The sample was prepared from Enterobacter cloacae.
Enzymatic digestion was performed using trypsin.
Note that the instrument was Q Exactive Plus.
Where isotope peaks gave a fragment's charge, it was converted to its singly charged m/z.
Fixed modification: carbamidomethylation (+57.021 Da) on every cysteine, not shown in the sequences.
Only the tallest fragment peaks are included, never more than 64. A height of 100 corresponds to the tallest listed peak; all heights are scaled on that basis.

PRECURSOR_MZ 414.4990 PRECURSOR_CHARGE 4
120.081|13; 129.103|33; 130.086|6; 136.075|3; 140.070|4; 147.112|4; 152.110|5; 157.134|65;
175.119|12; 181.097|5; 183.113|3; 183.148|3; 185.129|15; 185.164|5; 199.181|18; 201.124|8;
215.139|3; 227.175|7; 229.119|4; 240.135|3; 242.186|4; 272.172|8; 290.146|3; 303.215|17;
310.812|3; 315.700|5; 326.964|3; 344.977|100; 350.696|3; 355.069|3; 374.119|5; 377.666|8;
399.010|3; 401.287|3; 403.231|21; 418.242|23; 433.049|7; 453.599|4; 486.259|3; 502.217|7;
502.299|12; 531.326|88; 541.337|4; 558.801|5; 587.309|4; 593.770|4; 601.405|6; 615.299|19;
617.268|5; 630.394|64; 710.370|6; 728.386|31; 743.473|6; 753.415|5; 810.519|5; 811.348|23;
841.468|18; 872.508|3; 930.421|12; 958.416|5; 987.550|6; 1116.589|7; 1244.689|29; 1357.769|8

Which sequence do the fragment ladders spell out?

The precursor appears at m/z 414.4990 with charge 4+; its neutral mass is 1653.967 Da.

y-ion series, C-terminus onward, starting at 19.018 (water plus a proton):
y1 147.112: +128.094 = K
y2 303.215: +156.103 = R
y3 418.242: +115.027 = D
y4 531.326: +113.084 = L/I
y5 630.394: +99.068 = V
y6 743.473: +113.079 = L/I
y7 872.508: +129.035 = E
y8 987.550: +115.042 = D
y9 1116.589: +129.039 = E
y10 1244.689: +128.100 = K
y11 1357.769: +113.080 = L/I
From the final y ion to the whole peptide (MH+): 297.21 = residues not identified by this step

Putting the steps together: (297.21 Da)LKEDELVLDRK. This is not a full sequence. Each L may be isoleucine.

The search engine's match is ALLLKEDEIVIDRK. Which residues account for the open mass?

297.21 = ALL (calculated 297.205)
The whole peptide comes to 1653.967 Da, against 1653.967 measured.

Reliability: secure
Ion assignments: y(1)-H2O (129.103) | y(1)-NH3 (130.086) | y(1) (147.112) | y(2)^2 (152.110) | a(2) (157.134) | b(2) (185.129) | int. LL-CO (199.181) | int. ID-CO (201.124) | int. LL (227.175) | int. ID (229.119) | int. LK (242.186) | y(2) (303.215) | y(5)^2 (315.700) | int. EDE (374.119) | y(3) (418.242) | int. LKED (486.259) | int. KEDE (502.217) | y(4) (531.326) | y(9)^2 (558.801) | y(5) (630.394) | y(6) (743.473) | y(7) (872.508) | y(8) (987.550) | y(9) (1116.589) | y(10) (1244.689) | y(11) (1357.769)